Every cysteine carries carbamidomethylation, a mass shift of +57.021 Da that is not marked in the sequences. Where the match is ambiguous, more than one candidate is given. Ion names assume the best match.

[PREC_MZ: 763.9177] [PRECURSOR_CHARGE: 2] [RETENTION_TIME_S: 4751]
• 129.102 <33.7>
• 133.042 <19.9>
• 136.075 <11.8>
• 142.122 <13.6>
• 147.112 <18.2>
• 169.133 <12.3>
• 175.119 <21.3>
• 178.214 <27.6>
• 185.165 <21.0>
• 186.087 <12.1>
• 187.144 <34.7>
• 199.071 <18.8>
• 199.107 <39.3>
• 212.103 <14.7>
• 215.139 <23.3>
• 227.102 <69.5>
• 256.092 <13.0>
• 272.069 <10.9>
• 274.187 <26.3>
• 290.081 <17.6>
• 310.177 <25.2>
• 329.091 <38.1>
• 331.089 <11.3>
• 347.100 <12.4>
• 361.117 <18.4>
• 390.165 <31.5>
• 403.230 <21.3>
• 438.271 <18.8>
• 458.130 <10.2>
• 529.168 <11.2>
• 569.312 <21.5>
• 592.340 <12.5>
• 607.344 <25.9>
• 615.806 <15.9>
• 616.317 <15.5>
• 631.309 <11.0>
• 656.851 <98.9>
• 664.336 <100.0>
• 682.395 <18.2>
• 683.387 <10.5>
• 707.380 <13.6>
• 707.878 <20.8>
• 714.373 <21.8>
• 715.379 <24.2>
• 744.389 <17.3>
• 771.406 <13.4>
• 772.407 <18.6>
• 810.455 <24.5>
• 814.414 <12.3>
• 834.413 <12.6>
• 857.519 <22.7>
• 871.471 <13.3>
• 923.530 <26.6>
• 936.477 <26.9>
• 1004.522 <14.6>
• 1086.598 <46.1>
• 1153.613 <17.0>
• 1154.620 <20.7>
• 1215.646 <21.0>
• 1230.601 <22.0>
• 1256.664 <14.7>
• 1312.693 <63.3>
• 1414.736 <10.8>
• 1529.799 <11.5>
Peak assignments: 147.112 = y1 +K, 310.177 = y2 +Y, 438.271 = y3 +K, 569.312 = y4 +M, 682.395 = y5 +L, 810.455 = y6 +Q, 923.530 = y7 +L, 1086.598 = y8 +Y, 1215.646 = y9 +E, 1312.693 = y10 +P, 656.851 = y10++, 707.380 = y11++ +T, 215.139 = b2 +LT, 129.102 = y1-H2O, 187.144 = a2, 390.165 = int PEY, 631.309 = int PEYLQ, 744.389 = int PEYLQL, 136.075 = Imm-Y, 707.878 = y11++ isotope
Proposed peptides:
1) LTPEYLQLMKYK (confidence 99%)
Mods: none
Calculated mass: 1525.8214 Da
Bonds covered: 11 of 11
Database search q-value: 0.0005
Protein: Erlin-2 (ERLIN2, O94905)
Position in protein: 276-287
Precursor neutral mass: 1525.821 Da
Residues the ladder does not order: none

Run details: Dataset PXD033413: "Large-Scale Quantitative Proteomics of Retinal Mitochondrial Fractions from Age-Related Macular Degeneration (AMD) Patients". Material from Homo sapiens was analysed. The sample: material: retinal pigment epithelium, organelle-enriched fraction; clinical group: no AMD (Minnesota Grading System stage 1). Proteins were digested with trypsin. MS/MS acquired on Orbitrap Fusion Lumos.